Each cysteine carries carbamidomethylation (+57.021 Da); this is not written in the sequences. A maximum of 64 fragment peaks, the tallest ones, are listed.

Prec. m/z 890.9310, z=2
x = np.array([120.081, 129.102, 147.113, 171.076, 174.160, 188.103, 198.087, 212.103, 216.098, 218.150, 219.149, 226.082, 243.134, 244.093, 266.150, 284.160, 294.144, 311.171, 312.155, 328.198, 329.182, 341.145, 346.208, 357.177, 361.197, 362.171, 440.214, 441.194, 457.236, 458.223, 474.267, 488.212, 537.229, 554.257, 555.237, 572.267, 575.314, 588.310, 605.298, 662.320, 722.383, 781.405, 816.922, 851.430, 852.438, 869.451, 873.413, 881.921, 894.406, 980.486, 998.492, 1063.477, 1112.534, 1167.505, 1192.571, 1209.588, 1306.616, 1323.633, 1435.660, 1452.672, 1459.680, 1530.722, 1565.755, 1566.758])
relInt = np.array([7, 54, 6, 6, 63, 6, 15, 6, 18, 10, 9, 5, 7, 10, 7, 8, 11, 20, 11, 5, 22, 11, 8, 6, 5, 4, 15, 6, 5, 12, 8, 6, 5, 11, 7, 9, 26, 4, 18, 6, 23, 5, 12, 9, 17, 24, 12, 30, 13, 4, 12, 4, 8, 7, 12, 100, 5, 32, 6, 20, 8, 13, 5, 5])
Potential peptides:
  QSIENPNEFFTQQAK (99%)
Chemical formula: C78H117N21O27
Intensity explained: 74%
Bond coverage: 13 of 14
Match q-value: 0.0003
Precursor neutral mass: 1779.847 Da
Peak identities: imm. F at 120.081, y1-H2O at 129.102, y1 at 147.113, a2 at 188.103, b2-H2O at 198.087, NP internal at 212.103, b2 at 216.098, y2 at 218.150, EN-H2O internal at 226.082, IE internal at 243.134, EN internal at 244.093, b3-H2O at 311.171, b3-NH3 at 312.155, y3-H2O at 328.198, b3 at 329.182, ENP internal at 341.145, y3 at 346.208, IEN internal at 357.177, b4-H2O at 440.214, b4-NH3 at 441.194, y4-NH3 at 457.236, b4 at 458.223, y4 at 474.267, PNEF internal at 488.212, b5-H2O at 554.257, b5-NH3 at 555.237, b5 at 572.267, y5 at 575.314, y10 2+ at 605.298, y11 2+ at 662.320, y6 at 722.383, y7 at 869.451, precursor-H2O 2+ at 881.921, y8-H2O at 980.486, y8 at 998.492, y9 at 1112.534, y10-NH3 at 1192.571, y10 at 1209.588, y11-NH3 at 1306.616, y11 at 1323.633, b12 at 1435.660, y12 at 1452.672, y13 at 1565.755, y13 iso1 at 1566.758

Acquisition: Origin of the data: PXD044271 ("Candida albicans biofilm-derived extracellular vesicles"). Biological source: Candida albicans. Sample details: strain: SC5314; material: biofilm-derived extracellular vesicles; medium: RPMI 1640 with HEPES; time: 48 h biofilm growth. Proteolysis: trypsin. MS/MS acquired on Q Exactive HF.